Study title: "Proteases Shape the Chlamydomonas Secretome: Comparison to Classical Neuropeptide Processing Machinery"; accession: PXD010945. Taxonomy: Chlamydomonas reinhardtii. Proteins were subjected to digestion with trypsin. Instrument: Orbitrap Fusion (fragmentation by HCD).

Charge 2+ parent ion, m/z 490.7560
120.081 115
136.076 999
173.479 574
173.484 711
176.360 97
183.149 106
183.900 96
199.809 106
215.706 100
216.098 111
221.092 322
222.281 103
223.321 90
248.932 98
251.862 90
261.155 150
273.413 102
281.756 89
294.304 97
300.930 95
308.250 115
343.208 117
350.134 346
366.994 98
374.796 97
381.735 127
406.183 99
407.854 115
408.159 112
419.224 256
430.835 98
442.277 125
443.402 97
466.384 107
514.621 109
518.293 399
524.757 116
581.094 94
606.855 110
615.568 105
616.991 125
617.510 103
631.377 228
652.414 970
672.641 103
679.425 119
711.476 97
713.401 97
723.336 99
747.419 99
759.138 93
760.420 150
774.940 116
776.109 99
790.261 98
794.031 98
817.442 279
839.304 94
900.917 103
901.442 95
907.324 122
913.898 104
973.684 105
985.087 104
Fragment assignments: 136.08 [immonium Y], 518.29 [y5], 350.13 [b3], 221.09 [b2], 817.44 [y8], 419.22 [y4], 631.38 [y6], 760.42 [y7], 261.16 [y2]
Sequences that fit:
1) YGEIVSANK [almost certain]
PTMs: none | Chemical formula: C43H69N11O15 | Monoisotopic mass: 979.4975 Da | Explained intensity: 29% | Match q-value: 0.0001 | Source protein: PsbP C-terminal domain-containing protein (CHLRE_08g362900v5, A0A2K3DGM6)